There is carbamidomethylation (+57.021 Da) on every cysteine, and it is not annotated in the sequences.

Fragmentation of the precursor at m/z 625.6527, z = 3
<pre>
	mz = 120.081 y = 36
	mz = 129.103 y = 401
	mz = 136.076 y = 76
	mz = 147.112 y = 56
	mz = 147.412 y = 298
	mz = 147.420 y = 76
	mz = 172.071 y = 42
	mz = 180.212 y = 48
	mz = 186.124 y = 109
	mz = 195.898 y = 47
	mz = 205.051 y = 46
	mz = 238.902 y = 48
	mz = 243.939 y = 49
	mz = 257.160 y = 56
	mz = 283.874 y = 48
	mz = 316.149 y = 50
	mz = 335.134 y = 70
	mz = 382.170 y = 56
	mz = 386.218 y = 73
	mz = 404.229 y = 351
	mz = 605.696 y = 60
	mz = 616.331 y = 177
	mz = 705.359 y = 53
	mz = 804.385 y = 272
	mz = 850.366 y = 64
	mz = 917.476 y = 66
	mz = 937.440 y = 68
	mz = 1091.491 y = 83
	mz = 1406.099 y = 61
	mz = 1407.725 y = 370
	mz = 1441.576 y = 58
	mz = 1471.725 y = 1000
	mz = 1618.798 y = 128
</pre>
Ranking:
1. AGKFPGLLSHQESM[Oxidation]TQK | 90%
Mods: oxidation on M14; Formula: C81H131N23O26S; Calculated monoisotopic mass: 1873.9356 Da; Mass error: +0.3 ppm; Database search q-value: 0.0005; Precursor neutral mass: 1873.936 Da; Stretches of unproven order: A1-K3, P5-L8, S9-Q16
Peak annotations:
147.11: y1
1091.49: y9
1471.73: y13
1618.80: y14
257.16: b3
404.23: b4
129.10: y1-H2O
850.37: y7-NH3
1407.73: y13-CH4SO
386.22: b4-H2O
186.12: int(GK)
120.08: imm F

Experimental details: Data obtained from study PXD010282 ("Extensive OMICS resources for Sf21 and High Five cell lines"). Species in the dataset: Spodoptera frugiperda and Trichoplusia ni. The enzyme used for digestion was trypsin. Fragment m/z values are singly charged equivalents where a charge could be assigned, and as recorded otherwise.